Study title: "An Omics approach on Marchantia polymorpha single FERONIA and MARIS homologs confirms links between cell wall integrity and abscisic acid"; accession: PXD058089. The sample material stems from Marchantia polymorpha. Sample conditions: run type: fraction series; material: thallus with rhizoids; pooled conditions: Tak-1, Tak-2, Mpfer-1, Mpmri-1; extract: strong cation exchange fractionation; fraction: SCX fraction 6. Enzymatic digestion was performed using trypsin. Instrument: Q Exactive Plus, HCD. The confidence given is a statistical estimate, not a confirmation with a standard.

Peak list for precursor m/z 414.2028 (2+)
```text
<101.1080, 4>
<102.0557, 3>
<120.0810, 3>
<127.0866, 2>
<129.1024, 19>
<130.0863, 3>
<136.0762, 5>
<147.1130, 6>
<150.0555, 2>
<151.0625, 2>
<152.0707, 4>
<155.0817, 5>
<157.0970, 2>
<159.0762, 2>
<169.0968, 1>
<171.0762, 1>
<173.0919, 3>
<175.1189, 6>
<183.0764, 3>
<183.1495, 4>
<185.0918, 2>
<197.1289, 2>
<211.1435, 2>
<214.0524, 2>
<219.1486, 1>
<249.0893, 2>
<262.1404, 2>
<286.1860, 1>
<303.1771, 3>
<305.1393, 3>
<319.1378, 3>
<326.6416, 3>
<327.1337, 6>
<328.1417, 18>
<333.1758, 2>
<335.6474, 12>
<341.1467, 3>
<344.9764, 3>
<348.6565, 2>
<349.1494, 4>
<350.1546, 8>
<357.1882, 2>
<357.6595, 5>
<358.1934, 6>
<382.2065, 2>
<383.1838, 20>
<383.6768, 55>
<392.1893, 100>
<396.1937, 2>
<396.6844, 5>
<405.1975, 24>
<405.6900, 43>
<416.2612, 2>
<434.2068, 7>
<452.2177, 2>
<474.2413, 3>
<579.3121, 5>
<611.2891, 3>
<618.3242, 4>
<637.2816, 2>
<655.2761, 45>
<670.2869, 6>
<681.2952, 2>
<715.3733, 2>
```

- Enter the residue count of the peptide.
  7 amino acid residues.

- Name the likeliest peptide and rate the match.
  TM[Oxidation]FVADK [probable]

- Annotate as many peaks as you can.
  101.1080,imm. K
120.0810,imm. F
129.1024,y1-H2O
130.0863,y1-NH3
147.1130,y1
185.0918,b2-CH4SO
249.0893,b2
262.1404,y2
333.1758,y3
405.1975,prec-H2O++
405.6900,prec-NH3++
579.3121,y5
681.2952,b6